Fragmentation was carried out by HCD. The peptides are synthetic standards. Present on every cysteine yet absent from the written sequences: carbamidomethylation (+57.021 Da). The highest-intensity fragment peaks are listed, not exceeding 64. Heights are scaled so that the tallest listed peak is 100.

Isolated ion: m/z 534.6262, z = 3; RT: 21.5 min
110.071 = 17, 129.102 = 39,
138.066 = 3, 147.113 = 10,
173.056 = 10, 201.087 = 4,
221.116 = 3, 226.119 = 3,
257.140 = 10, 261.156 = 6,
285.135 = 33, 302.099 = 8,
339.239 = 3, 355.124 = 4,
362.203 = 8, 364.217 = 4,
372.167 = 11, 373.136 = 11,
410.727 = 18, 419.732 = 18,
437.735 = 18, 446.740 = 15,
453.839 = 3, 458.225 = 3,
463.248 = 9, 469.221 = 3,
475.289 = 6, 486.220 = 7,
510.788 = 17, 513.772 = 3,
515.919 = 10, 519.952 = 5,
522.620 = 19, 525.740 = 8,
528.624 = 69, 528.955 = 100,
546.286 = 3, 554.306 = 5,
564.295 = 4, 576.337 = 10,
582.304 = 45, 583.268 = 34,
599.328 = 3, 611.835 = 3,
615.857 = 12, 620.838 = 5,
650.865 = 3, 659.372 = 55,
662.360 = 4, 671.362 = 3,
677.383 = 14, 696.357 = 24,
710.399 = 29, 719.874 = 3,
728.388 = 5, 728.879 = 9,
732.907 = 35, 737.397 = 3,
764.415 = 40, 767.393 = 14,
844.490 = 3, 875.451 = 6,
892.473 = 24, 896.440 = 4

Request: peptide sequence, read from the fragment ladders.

Given a precursor m/z of 534.6262 and a charge of 3+, the neutral mass equals 1600.857 Da.

y ions, from the C-terminus, starting at water plus a proton (19.018):
y1 147.113: +128.095 = K
y2 261.156: +114.043 = N
y3 362.203: +101.047 = T
y4 475.289: +113.086 = L/I
y5 576.337: +101.048 = T
y6 677.383: +101.046 = T
y7 764.415: +87.032 = S
y8 892.473: +128.058 = Q
What remains between the final y ion and the whole peptide (MH+)? 709.39 = an open gap

b fragments, read from the N-terminus, starting with one proton (1.007):
b2 285.135: +284.128 = a mass that would fit F + H
b3 372.167: +87.032 = S
b4 469.221: +97.054 = P
b5 582.304: +113.083 = L/I
b6 710.399: +128.095 = K

Result: [gap 284.128]SPLKQSTTLTNK, incomplete where a mass is shown. Each L may be isoleucine.

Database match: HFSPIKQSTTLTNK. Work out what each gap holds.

Gap 284.128 -> HF (284.127)
Total: 1600.857 Da calculated, 1600.857 Da from the precursor.

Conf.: very high
Annotated peaks: immonium H at 110.071, y1-H2O at 129.102, y1 at 147.113, a2 at 257.140, y2 at 261.156, b2 at 285.135, int PIK at 339.239, y3 at 362.203, b3 at 372.167, b7-H2O++ at 410.727, b7++ at 419.732, y8-H2O++ at 437.735, y8++ at 446.740, b8++ at 463.248, b4 at 469.221, y4 at 475.289, y9++ at 510.788, b9++ at 513.772, p-H2O+++ at 528.624, p-NH3+++ at 528.955, a5 at 554.306, b10++ at 564.295, y5 at 576.337, b5 at 582.304, b11-H2O++ at 611.835, y11++ at 615.857, b11++ at 620.838, y12-NH3++ at 650.865, y12++ at 659.372, b12-H2O++ at 662.360, b12++ at 671.362, y6 at 677.383, b6 at 710.399, b13-NH3++ at 719.874, b13++ at 728.388, y13++ at 732.907, y7 at 764.415, y8-NH3 at 875.451, y8 at 892.473